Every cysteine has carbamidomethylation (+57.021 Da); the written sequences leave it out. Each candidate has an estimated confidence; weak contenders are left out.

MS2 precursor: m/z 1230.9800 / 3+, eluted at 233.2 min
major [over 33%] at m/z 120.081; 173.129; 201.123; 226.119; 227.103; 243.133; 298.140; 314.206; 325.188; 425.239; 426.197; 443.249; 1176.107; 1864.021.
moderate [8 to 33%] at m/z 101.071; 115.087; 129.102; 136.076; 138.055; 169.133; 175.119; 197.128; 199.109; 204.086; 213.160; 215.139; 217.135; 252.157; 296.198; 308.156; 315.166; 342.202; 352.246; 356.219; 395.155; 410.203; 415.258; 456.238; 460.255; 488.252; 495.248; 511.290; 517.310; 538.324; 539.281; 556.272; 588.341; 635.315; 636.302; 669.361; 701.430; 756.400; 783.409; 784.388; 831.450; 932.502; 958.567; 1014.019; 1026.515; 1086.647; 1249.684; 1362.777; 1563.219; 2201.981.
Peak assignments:
  101.07 imm. Q
  120.08 imm. F
  136.08 imm. Y
  173.13 a2
  175.12 y1
  197.13 int TL-H2O
  199.11 int PE-CO
  201.12 b2
  213.16 int VL
  215.14 int TL
  226.12 int PQ
  227.10 int PE
  243.13 int LE
  296.20 b3-H2O
  298.14 int PEA
  314.21 b3
  325.19 int PQV
  342.20 int VLE
  356.22 int LEL
  415.26 a4
  425.24 b4-H2O
  426.20 int PEAQ
  443.25 b4
  488.25 int PQVY
  517.31 y4
  538.32 b5-H2O
  539.28 int PEAQL
  588.34 y5
  669.36 b6-H2O
  701.43 y6
  783.41 b7-H2O
  784.39 b7-NH3
  932.50 y16++
  958.57 y8
  1014.02 y17++
  1176.11 y20++
  1249.68 y10
  1362.78 y11
  1864.02 y16
First choice: TVLELMNPEAQLPQVYPFAADLYQKELATLQR as its M+1 isotope, probability 90%
Formula: C168H265N41O50S; Calculated monoisotopic mass: 3688.9175 Da; Explained intensity: 81%; Bonds covered: 13 of 31; Protein match: Ras GTPase-activating-like protein IQGAP1 (IQGAP1, P46940); Protein's organism: Homo sapiens; Observed mass: 3689.918 Da (M+1 peak); Order not fixed by the main ion series: T1-V2, L5-L12, P13-V15, P17-D21, Y23-Q24, K25-E26, T29-Q31

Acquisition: Source organism: Homo sapiens. Recorded for this sample: material: peripheral blood mononuclear cells; treatment: inflammatory stimulation plus dexamethasone; extract: cytoplasmic proteins. enzyme=trypsin. Fragmentation: HCD.